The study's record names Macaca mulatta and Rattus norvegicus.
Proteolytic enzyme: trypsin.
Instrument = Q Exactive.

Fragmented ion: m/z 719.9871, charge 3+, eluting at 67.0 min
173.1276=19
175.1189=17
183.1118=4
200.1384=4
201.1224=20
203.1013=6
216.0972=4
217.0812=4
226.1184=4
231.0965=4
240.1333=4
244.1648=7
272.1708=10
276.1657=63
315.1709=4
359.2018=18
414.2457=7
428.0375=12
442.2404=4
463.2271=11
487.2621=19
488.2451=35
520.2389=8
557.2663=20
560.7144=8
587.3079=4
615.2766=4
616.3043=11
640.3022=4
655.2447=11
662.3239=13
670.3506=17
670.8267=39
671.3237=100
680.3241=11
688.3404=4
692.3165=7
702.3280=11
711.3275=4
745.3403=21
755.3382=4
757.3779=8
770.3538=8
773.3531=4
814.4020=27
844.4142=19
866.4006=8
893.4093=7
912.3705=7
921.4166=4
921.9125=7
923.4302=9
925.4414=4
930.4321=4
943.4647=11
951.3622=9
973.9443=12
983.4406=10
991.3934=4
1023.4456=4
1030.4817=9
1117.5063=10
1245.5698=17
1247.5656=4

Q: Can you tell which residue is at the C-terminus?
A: Residue: arginine (R).

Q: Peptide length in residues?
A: Peptide length = 20 residues.

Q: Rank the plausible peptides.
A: LSQSVYHGASSEGSLS(ph)PDTR (confidence 0.99)

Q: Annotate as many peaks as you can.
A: y2 at 276.1657 | y4 at 488.2451 | y8-H3PO4 at 814.4020 | b2 at 201.1224 | y5-H3PO4 at 557.2663 | a2 at 173.1276 | y1 at 175.1189 | y13-H3PO4 at 1245.5698 | y6-H3PO4 at 670.3506 | y19-H3PO4^2+ at 973.9443 | b9 at 943.4647 | b9-H2O^2+ at 463.2271 | y5 at 655.2447 | b11 at 1117.5063 | b10 at 1030.4817 | y17-H3PO4^2+ at 866.4006 | y7-H3PO4 at 757.3779 | y8 at 912.3705 | int. SQ at 216.0972 | y15-H3PO4^2+ at 773.3531 | b9-H2O at 925.4414 | int. SE at 217.0812 | b2-H2O at 183.1118 | b12-NH3^2+ at 615.2766 | y18-H3PO4^2+ at 930.4321

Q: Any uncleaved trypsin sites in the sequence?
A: Count: 0.